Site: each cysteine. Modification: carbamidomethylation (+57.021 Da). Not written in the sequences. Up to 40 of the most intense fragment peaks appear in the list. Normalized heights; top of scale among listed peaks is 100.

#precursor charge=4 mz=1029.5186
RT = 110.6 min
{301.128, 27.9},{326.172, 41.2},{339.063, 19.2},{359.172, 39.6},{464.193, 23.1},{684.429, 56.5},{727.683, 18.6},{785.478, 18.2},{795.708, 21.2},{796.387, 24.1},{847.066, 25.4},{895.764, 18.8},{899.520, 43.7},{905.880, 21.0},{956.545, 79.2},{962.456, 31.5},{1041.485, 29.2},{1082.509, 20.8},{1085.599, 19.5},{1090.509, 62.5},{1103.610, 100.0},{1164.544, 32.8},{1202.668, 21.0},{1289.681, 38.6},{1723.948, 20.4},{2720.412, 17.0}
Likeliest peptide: NWYQGDNHNKPMNPLITGVFGATAGAASVFGNTPLDVIK 60%
Ions assigned:
684.429: y6
785.478: y7
899.520: y8
956.545: y9
1103.610: y10
1202.668: y11
301.128: b2
464.193: b3
1090.509: b19 2+
1085.599: y10-H2O
326.172: internal-PLD

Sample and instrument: Sample: Mus musculus. Conditions of this sample: strain: 3T3-L1; material: differentiating adipocyte cells; extract: acetyl-lysine peptide immunoaffinity enrichment. Protein cleavage by trypsin. Run on Q Exactive HF.